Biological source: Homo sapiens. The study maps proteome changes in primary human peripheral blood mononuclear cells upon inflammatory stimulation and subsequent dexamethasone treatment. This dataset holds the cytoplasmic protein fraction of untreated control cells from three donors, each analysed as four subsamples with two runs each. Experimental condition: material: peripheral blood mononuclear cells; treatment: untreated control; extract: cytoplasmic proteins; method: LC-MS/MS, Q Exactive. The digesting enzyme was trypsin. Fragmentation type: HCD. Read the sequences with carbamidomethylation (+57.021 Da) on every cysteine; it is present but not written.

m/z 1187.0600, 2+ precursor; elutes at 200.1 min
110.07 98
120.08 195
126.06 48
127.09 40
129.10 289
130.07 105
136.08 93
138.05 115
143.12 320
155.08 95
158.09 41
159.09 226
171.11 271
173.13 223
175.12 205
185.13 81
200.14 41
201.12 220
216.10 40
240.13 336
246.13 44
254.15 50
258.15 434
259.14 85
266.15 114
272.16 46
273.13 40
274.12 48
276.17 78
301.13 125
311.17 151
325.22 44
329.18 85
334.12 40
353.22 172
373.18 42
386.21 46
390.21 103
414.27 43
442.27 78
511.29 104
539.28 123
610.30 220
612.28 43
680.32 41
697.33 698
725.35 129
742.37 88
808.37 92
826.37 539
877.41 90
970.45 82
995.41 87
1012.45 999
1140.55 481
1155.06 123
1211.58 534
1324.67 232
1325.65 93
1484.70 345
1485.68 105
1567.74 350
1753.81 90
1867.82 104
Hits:
1. GISLANWM(+15.99)CLAKWESGYNTR, probability 0.99
Elemental formula: C104H157N29O31S2
Matched intensity: 77%
Cleavages seen: 14 of 19
Taxon: Homo sapiens
Observed mass: 2372.105 Da
Fragment ions: y1 = 175.12, y2 = 276.17, y3 = 390.21, y5 = 610.30, y6 = 697.33, y7 = 826.37, y8 = 1012.45, y9 = 1140.55, y10 = 1211.58, y11 = 1324.67, y12 = 1484.70, b2 = 171.11, b3 = 258.15, b5 = 442.27, y1-17 = 158.09, y2-17 = 259.14, y3-17 = 373.18, y13-64 = 1567.74, y14-64 = 1753.81, b3-18 = 240.13, b4-18 = 353.22, b6-17 = 539.28, a2 = 143.12, a5 = 414.27, precursor-64^2 = 1155.06, internal-IS-28 = 173.13, internal-LA = 185.13, internal-AK = 200.14, internal-IS = 201.12, internal-NT = 216.10, internal-CL-28 = 246.13, internal-SLA-18 = 254.15, internal-SLA = 272.16, internal-NW-28 = 273.13, internal-CL = 274.12, internal-NW = 301.13, internal-WM(+15.99) = 334.12, internal-SLAN = 386.21, Y immonium = 136.08, W immonium = 159.09